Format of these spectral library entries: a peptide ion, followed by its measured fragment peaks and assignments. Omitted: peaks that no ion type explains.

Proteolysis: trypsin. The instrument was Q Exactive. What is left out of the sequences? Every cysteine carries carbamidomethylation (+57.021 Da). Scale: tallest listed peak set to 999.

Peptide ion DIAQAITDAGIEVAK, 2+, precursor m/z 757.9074
157.132	30	internal IA-28
185.127	39	internal IA
200.101	524	internal AQ
200.138	37	y(2)-18
201.122	999	a(2)
215.137	85	internal IT
218.148	148	y(2)
229.117	745	b(2)
242.147	32	internal AGI
243.132	35	internal IE
244.091	156	internal DAG
271.138	279	internal AQA
282.142	35	b(3)-18
300.153	322	b(3)
313.184	97	internal IAQ
317.216	169	y(3)
345.139	42	internal TDAG
371.190	119	internal AGIE
384.221	35	internal IAQA
411.184	44	b(4)-17
428.207	168	b(4)
446.257	207	y(4)
471.251	81	a(5)
482.224	121	b(5)-17
499.248	316	b(5)
616.362	218	y(6)
687.403	260	y(7)
802.420	211	y(8)
903.471	670	y(9)
1016.555	473	y(10)
1087.587	488	y(11)
1198.623	93	y(12)-17
1215.641	66	y(12)
1216.646	76	y(12) 13C
1286.685	68	y(13)
Conf.: secure, 99%

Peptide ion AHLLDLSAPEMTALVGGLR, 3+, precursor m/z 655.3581
157.132	74	internal AL-28
158.091	70	y(1)-17
173.091	61	internal TA
175.117	390	y(1)
181.108	73	a(2)
185.127	61	internal AL
199.106	396	internal PE-28
199.179	431	internal LL-28
201.122	329	internal LS
209.102	394	b(2)
227.101	757	internal PE
227.173	267	internal LL
229.117	588	internal LD
322.185	500	b(3)
345.223	89	y(3)
358.140	81	internal PEM
385.215	79	y(4)-17
402.244	999	y(4)
435.270	260	b(4)
459.188	80	internal PEMT
501.313	934	y(5)
550.295	353	b(5)
614.395	792	y(6)
685.430	900	y(7)
732.396	406	b(7)-18
786.479	897	y(8)
803.438	595	b(8)-18
821.446	566	b(8)
917.514	365	y(9)
1046.559	297	y(10)
1047.550	408	b(10)
1143.604	127	y(11)
Conf.: secure, 99%

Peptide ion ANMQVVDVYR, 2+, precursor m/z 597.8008
158.092	51	a(2)
169.060	154	b(2)-17
175.118	321	y(1)
186.086	771	b(2)
300.099	201	b(3)-17
317.125	257	b(3)
321.154	122	y(2)-17
338.181	153	y(2)
359.172	52	internal MQV
374.148	45	internal NMQ
428.157	136	b(4)-17
437.248	408	y(3)
445.184	97	b(4)
526.247	46	b(5)-18
552.273	404	y(4)
651.342	945	y(5)
750.411	999	y(6)
861.445	235	y(7)-17
878.469	461	y(7)
1009.509	285	y(8)
Conf.: secure, 99%